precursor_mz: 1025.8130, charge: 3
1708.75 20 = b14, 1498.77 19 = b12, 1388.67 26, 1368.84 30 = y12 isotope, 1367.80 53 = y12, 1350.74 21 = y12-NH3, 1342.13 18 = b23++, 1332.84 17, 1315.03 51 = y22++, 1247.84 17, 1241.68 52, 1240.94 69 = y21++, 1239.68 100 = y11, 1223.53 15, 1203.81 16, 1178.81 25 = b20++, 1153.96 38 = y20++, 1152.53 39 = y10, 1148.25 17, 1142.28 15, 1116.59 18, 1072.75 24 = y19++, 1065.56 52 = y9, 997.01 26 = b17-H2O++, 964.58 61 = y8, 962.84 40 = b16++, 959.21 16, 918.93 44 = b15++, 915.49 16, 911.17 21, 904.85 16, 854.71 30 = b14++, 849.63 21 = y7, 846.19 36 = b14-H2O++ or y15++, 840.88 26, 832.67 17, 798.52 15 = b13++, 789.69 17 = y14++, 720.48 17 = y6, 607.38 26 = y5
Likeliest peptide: GNEFFC(pam)YDLSHNPIQSSTDEITLAFR (0.90)
Chemical formula: C136H199N35O45S; Theoretical neutral mass: 3074.4080 Da; Explained intensity: 75%; Bonds covered: 15 of 25; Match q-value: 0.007; Residues the ladder does not order: G1-F4, D8-N12, T22-L23, A24-R26

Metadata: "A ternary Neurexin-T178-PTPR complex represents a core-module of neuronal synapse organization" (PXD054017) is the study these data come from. Species listed for the study: Mus musculus and Rattus norvegicus. The sample: material: brain membrane fraction; treatment: affinity purification with anti-NRX1-3; method: Orbitrap Elite, CID top10. Protein cleavage by trypsin. Precursors were fragmented using CID. Low-resolution MS/MS; allow 0.5 m/z on fragment masses.